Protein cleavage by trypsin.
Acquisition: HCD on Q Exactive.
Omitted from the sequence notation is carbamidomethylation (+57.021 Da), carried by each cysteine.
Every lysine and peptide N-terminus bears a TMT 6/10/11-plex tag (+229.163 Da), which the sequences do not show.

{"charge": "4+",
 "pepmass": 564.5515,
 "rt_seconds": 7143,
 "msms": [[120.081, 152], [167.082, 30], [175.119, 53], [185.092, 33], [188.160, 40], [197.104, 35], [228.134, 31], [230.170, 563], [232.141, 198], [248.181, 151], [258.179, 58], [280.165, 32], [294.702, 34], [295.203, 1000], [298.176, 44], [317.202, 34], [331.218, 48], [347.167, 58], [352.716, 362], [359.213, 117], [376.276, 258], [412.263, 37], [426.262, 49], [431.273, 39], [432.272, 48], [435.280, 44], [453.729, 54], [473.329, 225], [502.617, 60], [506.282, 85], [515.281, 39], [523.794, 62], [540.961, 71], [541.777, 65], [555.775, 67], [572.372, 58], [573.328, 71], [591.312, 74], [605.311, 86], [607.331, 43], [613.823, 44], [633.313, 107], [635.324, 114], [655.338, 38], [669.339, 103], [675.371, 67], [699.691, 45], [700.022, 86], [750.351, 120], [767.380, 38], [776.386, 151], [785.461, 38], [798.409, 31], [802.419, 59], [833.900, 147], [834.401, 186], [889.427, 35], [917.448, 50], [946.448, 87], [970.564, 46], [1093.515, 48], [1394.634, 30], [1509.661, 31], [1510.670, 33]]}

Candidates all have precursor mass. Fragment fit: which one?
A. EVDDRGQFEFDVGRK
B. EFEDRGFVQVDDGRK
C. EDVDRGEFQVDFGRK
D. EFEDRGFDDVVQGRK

B: EFEDRGFVQVDDGRK. Matched b and y ions per candidate: 4 for A, 18 for B, 4 for C and 13 for D.

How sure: very strong, 99%
Peak labels:
| m/z | ion |
|---|---|
| 295.203 | y3++ |
| 230.170 | whole tag |
| 352.716 | y4++ |
| 376.276 | y1 |
| 834.401 | b12++ 13C |
| 120.081 | F immonium |
| 776.386 | b11++ |
| 833.900 | b12++ |
| 750.351 | b4 |
| 359.213 | b1 |
| 635.324 | b3 |
| 669.339 | b9++ |
| 946.448 | b6-NH3 |
| 605.311 | b8++ |
| 506.282 | b2 |
| 540.961 | y12+++ |
| 573.328 | y8++ |
| 675.371 | y10++ |
| 555.775 | b7++ |
| 523.794 | y7++ |
| 502.617 | y11+++ |
| 802.419 | y5-NH3 |
| 258.179 | y2-NH3++ |
| 572.372 | y3-NH3 |
| 453.729 | b5++ |
| 1093.515 | b7-NH3 |
| 331.218 | a1 |
| 607.331 | a3 |
| 515.281 | y7-NH3++ |
| 767.380 | b11-H2O++ |
| 889.427 | b5-NH3 |
| 228.134 | int(VQ) |